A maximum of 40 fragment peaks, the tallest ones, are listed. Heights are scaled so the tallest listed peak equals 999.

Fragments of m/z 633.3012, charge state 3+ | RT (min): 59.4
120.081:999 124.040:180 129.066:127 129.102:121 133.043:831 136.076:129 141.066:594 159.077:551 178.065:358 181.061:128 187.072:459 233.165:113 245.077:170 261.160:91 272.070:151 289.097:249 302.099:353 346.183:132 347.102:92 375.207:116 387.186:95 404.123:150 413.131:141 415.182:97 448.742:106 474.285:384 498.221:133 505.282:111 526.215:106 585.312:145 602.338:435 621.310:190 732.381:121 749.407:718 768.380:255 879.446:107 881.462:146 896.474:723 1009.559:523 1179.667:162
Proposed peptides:
1. GEC[+57.0215]QDEGILFFQGNRK (99%)
Modifications: carbamidomethylation on C3
Elemental formula: C81H124N24O27S
Calculated monoisotopic mass: 1896.8788 Da
Error: +1.5 ppm
Share of listed intensity explained: 70%
Bonds covered: 7 of 15
Observed mass: 1896.882 Da
Stretches of unproven order: G1-E2, Q4-E6, G7-I8, Q12-K16
Labelled peaks:
120.081 999 imm F
124.040 180 ?
129.066 127 ?
129.102 121 y1-H2O
133.043 831 imm C(cam)
136.076 129 ?
141.066 594 ?
159.077 551 a2
178.065 358 ?
181.061 128 ?
187.072 459 b2
233.165 113 int. LF-CO
245.077 170 int. DE
261.160 91 int. LF
272.070 151 ?
289.097 249 int. C[+57.0215]Q
302.099 353 int. DEG
346.183 132 ?
347.102 92 b3
375.207 116 y6^2
387.186 95 ?
404.123 150 int. C[+57.0215]QD
413.131 141 ?
415.182 97 int. DEGI
448.742 106 y7^2
474.285 384 ?
498.221 133 ?
505.282 111 y8^2
526.215 106 ?
585.312 145 y5-NH3
602.338 435 y5
621.310 190 ?
732.381 121 y6-NH3
749.407 718 y6
768.380 255 ?
879.446 107 y7-NH3
881.462 146 ?
896.474 723 y7
1009.559 523 y8
1179.667 162 y10

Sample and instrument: Digest: trypsin. Mass spectrometer Q Exactive, fragmentation HCD.